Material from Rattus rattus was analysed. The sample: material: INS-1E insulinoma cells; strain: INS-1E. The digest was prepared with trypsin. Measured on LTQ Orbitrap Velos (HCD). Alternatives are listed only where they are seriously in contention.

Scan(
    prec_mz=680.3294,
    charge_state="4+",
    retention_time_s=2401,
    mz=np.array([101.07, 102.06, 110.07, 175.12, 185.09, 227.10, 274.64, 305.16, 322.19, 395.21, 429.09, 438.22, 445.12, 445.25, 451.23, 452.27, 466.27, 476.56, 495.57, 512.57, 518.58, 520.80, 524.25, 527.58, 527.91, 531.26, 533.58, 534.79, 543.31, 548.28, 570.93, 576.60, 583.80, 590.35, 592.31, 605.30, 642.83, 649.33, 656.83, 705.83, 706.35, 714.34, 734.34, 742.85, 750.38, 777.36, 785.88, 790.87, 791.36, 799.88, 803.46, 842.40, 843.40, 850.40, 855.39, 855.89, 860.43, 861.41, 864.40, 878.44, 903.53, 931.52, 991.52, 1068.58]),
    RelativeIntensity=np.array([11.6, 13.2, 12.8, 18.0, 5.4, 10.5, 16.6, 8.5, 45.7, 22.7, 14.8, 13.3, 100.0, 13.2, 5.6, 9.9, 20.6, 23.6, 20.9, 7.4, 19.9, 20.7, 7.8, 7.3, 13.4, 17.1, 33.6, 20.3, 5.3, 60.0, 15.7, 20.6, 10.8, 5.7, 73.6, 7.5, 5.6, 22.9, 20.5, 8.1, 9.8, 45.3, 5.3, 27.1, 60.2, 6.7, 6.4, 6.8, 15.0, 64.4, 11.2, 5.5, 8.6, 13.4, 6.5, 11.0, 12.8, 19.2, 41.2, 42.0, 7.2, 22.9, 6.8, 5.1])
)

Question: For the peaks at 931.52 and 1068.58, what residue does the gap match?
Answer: Spacing 137.06 -> histidine (H), residue mass 137.06.

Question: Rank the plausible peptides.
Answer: [iTRAQ8plex]-REVNQHDEDGNELQTTPEFR
Confidence in the match: very high, 99%
Close rivals: none close

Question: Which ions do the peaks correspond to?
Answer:
- 101.07: imm. Q
- 102.06: imm. E
- 110.07: imm. H
- 175.12: y(1)
- 227.10: int. PE
- 274.64: y(4)^2+
- 305.16: y(2)-NH3
- 322.19: y(2)
- 395.21: b(7)^3+
- 438.22: b(8)^3+
- 451.23: y(3)
- 466.27: b(5)^2+
- 476.56: b(9)^3+
- 495.57: b(10)^3+
- 531.26: y(4)-NH3
- 533.58: b(11)^3+
- 534.79: b(6)^2+
- 548.28: y(4)
- 576.60: b(12)^3+
- 583.80: b(7)-NH3^2+
- 590.35: b(2)
- 592.31: b(7)^2+
- 649.33: y(5)
- 656.83: b(8)^2+
- 705.83: b(9)-NH3^2+
- 714.34: b(9)^2+
- 734.34: b(10)-NH3^2+
- 742.85: b(10)^2+
- 750.38: y(6)
- 790.87: b(11)-H2O^2+
- 791.36: b(11)-NH3^2+
- 799.88: b(11)^2+
- 803.46: b(4)
- 855.39: b(12)-H2O^2+
- 855.89: b(12)-NH3^2+
- 860.43: y(7)-H2O
- 861.41: y(7)-NH3
- 864.40: b(12)^2+
- 878.44: y(7)
- 903.53: a(5)
- 931.52: b(5)
- 991.52: y(8)
- 1068.58: b(6)

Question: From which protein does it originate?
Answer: Protein CUSTOS (Custos, Q5I034, Rattus norvegicus), residues 65 to 84 (not unique: other genes encoding it, 2).

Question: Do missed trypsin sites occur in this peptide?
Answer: Cleavage was missed after R1, for a total of 1.

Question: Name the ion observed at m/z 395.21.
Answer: Assignment for m/z 395.21: b(7)^3+, i.e. the first 7 residues (REVNQHD), charge 3+.

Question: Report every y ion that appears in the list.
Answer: y1, y2, y3, y4, y5, y6, y7 and y8.